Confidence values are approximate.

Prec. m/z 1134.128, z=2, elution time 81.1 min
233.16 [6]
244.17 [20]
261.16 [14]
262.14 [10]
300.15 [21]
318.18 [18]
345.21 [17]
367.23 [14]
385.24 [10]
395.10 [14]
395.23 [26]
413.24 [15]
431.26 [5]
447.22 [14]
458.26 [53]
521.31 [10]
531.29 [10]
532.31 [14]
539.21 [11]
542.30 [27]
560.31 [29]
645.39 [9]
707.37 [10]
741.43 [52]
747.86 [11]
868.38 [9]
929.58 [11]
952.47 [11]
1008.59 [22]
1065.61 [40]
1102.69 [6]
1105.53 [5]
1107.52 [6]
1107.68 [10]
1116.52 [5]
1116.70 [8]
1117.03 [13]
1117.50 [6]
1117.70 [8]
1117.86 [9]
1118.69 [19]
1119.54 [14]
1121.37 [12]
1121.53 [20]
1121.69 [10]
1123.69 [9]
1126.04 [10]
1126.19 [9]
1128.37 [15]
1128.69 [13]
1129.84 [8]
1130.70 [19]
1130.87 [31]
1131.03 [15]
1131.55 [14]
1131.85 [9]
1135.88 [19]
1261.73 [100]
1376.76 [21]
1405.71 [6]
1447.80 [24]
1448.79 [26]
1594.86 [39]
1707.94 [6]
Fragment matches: y(2) +PK 244.17 | y(3) +T 345.21 | y(4) +W 531.29 | y(6) +PL 741.43 | y(9) +PGL 1008.59 | y(10) +G 1065.61 | y(12) +PV 1261.73 | y(13) +D 1376.76 | y(14) +A 1447.80 | y(15) +F 1594.86 | y(16) +I 1707.94 | b(3) +ELG 300.15 | b(4) +L 413.24 | b(5) +F 560.31 | b(4)-H2O 395.23 | b(5)-H2O 542.30 | a(4) 385.24 | a(5) 532.31 | internal LF-CO 233.16 | internal LF 261.16 | internal GLF 318.18 | internal LGLF 431.26 | internal IFAD 447.22 | internal PVGPGL 521.31 | y(14) M+1 1448.79
Rank 1: ELGLFIFADPVGPGLPLWTPK (high, 99%)
Mods: none
Calculated mass: 2266.2402 Da
Cleavages seen: 13 of 20
Protein: Threonine--tRNA ligase (thrS, Q55806)
Residues: 204-224
Measured neutral mass: 2266.241 Da

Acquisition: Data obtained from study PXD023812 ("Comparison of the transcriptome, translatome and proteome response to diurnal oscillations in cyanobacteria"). The material is from Synechocystis sp. PCC 6803 substr. GT-I. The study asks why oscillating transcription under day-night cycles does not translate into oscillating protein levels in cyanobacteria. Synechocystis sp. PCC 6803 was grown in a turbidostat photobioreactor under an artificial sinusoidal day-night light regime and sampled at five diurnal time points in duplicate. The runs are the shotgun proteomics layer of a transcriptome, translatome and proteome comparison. Recorded for this sample: strain: PCC 6803 substrain GT-I; material: cells; medium: BG-11; setting: turbidostat photobioreactor, artificial day-night light regime, 7% CO2. Proteins were cut into peptides with trypsin. Acquisition: HCD on Q Exactive HF.